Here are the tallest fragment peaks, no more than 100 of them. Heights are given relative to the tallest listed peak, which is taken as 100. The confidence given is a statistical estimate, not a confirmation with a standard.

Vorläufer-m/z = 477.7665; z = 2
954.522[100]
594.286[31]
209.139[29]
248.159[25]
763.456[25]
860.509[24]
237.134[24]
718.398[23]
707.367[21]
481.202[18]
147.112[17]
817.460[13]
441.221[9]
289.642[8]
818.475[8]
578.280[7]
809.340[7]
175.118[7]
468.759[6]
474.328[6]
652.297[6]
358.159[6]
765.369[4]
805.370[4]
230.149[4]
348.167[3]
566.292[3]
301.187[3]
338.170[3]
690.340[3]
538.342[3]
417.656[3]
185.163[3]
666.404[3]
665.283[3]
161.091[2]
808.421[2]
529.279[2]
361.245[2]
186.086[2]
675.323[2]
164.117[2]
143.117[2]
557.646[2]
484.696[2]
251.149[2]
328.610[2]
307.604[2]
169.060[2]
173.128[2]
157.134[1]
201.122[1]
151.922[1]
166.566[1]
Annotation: 147.112 [y1 +K]; 248.159 [y2 +T]; 361.245 [y3 +L]; 474.328 [y4 +L]; 718.398 [y6 +ED]; 817.460 [y7 +V]; 237.134 [b2 +HV]; 481.202 [b4 +ED]; 594.286 [b5 +L]; 707.367 [b6 +L]; 808.421 [b7 +T]; 230.149 [y2-H2O]; 348.167 [b3-H2O]; 209.139 [a2]; 566.292 [a5]; 468.759 [p-H2O(2+)]; 954.522 [p]; 358.159 [int(EDL)]
Ranking:
- HVEDLLTK - very high
Elemental formula: C42H71N11O14 | Calculated monoisotopic mass: 953.5182 Da | Precursor error: +0.3 ppm | Backbone bonds with an ion: 6 of 7 | Organism: Homo sapiens | Residues the ladder does not order: E3-D4

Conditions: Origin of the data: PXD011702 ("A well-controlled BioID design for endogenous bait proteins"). Organism: Homo sapiens. Sample details: strain: HCT116; material: cells; treatment: doxorubicin and biotin; dose: doxorubicin 1 µM; biotin 50 µM; time: 24 h; medium: McCoy's 5A with dialyzed FBS; extract: streptavidin enrichment of biotinylated proteins. Peptides were produced with trypsin as the protease. Measurements were performed with Q Exactive as the instrument. The software merged each recognised isotope cluster into one peak at charge 1.